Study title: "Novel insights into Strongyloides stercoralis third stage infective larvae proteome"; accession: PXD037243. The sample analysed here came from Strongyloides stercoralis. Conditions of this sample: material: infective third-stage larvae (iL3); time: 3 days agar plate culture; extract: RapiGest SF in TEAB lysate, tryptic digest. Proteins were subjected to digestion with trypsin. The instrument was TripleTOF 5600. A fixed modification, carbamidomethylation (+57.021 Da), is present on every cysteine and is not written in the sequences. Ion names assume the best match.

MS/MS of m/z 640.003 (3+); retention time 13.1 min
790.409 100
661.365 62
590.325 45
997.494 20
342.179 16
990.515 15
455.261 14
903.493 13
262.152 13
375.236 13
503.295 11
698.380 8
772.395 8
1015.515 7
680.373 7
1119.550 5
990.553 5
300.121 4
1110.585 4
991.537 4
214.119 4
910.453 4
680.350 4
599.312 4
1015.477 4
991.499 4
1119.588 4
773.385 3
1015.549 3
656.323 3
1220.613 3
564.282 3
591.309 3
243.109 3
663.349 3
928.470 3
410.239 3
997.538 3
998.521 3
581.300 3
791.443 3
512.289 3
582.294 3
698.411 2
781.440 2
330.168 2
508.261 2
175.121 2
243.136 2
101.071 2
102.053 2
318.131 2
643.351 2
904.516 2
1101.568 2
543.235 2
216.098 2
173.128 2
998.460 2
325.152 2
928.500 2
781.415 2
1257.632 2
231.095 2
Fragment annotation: 175.121 is y1+, 262.152 is y2+, 375.236 is y3+, 503.295 is y4+, 590.325 is y5+, 661.365 is y6+, 790.409 is y7+, 903.493 is y8+, 990.515 is y9+, 1119.550 is y10+, 1220.613 is y11+, 214.119 is b2+, 342.179 is b3+, 455.261 is b4+, 512.289 is b5+, 599.312 is b6+, 698.380 is b7+, 928.470 is b9+, 1015.515 is b10+, 1257.632 is b12+, 643.351 is y6-H2O+, 772.395 is y7-H2O+, 773.385 is y7-NH3+, 1101.568 is y10-H2O+, 325.152 is b3-NH3+, 581.300 is b6-H2O+, 582.294 is b6-NH3+, 680.373 is b7-H2O+, 781.415 is b8-H2O+, 910.453 is b9-H2O+, 997.494 is b10-H2O+, 998.460 is b10-NH3+, 1110.585 is b11-H2O+, 216.098 is internal-SQ, 243.109 is internal-NQ, 243.136 is internal-IE, 300.121 is internal-TES-H2O, 318.131 is internal-TES, 330.168 is internal-VTE, 101.071 is immonium Q
Best hit: VNQIGSVTESIEASQLSR, firm
Modifications: none
Calculated monoisotopic mass: 1916.9803 Da
Share of listed intensity explained: 86%
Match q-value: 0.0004
From protein: Enolase (A0A0K0EI07)
Protein's organism: Strongyloides stercoralis